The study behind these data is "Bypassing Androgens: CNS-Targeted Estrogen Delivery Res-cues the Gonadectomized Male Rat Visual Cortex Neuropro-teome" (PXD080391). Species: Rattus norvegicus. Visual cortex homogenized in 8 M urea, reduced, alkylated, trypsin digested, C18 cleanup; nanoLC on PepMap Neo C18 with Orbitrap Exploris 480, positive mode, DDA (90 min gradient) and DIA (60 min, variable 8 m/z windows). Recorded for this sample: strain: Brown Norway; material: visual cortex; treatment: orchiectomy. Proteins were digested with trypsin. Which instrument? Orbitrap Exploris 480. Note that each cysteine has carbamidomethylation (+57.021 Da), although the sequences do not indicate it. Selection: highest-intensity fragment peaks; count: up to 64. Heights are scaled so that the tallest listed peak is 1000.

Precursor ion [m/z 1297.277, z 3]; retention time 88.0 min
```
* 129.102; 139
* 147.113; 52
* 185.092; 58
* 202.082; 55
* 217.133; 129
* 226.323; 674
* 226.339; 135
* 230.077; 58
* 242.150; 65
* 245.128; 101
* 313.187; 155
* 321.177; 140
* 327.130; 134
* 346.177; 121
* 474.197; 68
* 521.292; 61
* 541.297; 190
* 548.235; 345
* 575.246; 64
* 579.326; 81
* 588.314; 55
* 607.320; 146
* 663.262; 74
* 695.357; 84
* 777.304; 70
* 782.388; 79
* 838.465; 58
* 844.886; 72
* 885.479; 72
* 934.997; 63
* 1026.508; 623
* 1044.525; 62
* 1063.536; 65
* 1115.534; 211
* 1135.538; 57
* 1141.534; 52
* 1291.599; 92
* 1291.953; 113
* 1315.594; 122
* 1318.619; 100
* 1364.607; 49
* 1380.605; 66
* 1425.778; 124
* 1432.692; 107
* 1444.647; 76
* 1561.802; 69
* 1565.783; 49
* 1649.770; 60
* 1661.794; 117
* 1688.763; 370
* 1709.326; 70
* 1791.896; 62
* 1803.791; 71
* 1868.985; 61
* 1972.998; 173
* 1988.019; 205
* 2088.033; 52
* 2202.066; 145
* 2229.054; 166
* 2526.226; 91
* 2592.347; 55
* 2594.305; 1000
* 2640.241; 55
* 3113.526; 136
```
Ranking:
* NDPFTSDPFTKNPSLPSKLDPFESSDPFSSSSISSK, high, 99%
Mods: none | Formula: C172H257N41O62 | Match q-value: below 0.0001 | Order not fixed by the main ion series: N1-D2, S6-D7, P8-N12, P13-L15, P16-L19, P21-F22, P27-F28, S32-I33
Identified fragments:
m/z 147.113: y1
m/z 321.177: y3
m/z 521.292: y5
m/z 695.357: y7
m/z 782.388: y8
m/z 1026.508: y10
m/z 1141.534: y11
m/z 1315.594: y13
m/z 1444.647: y14
m/z 1688.763: y16
m/z 844.886: y16 2+
m/z 1803.791: y17
m/z 2229.054: y21
m/z 2526.226: y24
m/z 3113.526: y29
m/z 230.077: b2
m/z 327.130: b3
m/z 474.197: b4
m/z 575.246: b5
m/z 777.304: b7
m/z 1364.607: b12
m/z 1661.794: b15
m/z 2202.066: b20
m/z 129.102: y1-H2O
m/z 1649.770: y31-NH3 2+
m/z 202.082: a2
m/z 1291.599: p-NH3 3+
m/z 313.187: int. PSK
m/z 346.177: int. PFT
m/z 541.297: int. PSKLD
m/z 548.235: int. PFTSD
m/z 588.314: int. PFTKN
m/z 663.262: int. PFESSD